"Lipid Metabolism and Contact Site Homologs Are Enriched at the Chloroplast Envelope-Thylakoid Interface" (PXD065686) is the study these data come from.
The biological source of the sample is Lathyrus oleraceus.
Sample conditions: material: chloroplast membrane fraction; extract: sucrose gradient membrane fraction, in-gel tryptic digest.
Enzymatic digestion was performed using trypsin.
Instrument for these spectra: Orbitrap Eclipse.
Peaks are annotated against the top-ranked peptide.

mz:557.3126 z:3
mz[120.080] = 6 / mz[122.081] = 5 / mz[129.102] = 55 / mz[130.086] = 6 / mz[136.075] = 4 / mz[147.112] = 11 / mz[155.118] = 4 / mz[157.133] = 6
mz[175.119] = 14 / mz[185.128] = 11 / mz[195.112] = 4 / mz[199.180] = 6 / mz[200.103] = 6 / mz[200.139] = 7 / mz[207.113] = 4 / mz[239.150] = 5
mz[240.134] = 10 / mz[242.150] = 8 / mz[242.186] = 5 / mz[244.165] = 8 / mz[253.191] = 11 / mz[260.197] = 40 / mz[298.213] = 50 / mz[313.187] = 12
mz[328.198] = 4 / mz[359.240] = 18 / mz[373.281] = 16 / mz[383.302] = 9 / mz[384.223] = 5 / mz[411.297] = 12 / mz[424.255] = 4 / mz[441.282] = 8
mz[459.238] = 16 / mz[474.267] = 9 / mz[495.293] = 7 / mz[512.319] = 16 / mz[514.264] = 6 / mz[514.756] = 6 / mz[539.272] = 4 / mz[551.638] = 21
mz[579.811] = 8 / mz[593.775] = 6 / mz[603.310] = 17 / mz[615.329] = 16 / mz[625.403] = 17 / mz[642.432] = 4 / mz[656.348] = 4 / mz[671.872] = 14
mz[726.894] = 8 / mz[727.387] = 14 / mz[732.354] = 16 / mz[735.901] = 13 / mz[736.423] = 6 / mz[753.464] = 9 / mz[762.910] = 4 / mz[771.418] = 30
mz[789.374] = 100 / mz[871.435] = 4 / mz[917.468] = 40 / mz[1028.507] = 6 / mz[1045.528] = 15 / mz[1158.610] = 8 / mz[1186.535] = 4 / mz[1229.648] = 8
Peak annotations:
m/z 175.119: y1
m/z 359.240: y3
m/z 474.267: y4
m/z 603.310: y5
m/z 732.354: y6
m/z 789.374: y7
m/z 917.468: y8
m/z 459.238: y8++
m/z 1045.528: y9
m/z 1158.610: y10
m/z 579.811: y10++
m/z 1229.648: y11
m/z 615.329: y11++
m/z 671.872: y12++
m/z 735.901: y13++
m/z 771.418: y14++
m/z 200.139: b2
m/z 328.198: b3
m/z 441.282: b4
m/z 512.319: b5
m/z 625.403: b6
m/z 753.464: b7
m/z 656.348: b12++
m/z 1028.507: y9-NH3
m/z 514.264: y9-H2O++
m/z 514.756: y9-NH3++
m/z 726.894: y13-H2O++
m/z 727.387: y13-NH3++
m/z 762.910: y14-NH3++
m/z 424.255: b4-NH3
m/z 495.293: b5-NH3
m/z 551.638: precursor-NH3+++
m/z 157.133: LA-CO internal
m/z 185.128: LA internal
m/z 200.103: AQ internal
m/z 242.150: QL internal
m/z 298.213: LAL internal
m/z 313.187: AQL internal
m/z 384.223: AQLA internal
Assignment: KAQLALQKGEEDLAR
Assignment confidence: 0.99
Modified residues: none
Molecular formula: C71H124N22O24
Calculated mass: 1668.9159 Da
Precursor error: +0.1 ppm
Matched intensity: 70%
Backbone bonds with an ion: 13 of 14
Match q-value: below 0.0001
Source protein: Membrane-associated protein VIPP1, chloroplastic (VIPP1, Q03943)
Species: Pisum sativum
Neutral mass: 1668.916 Da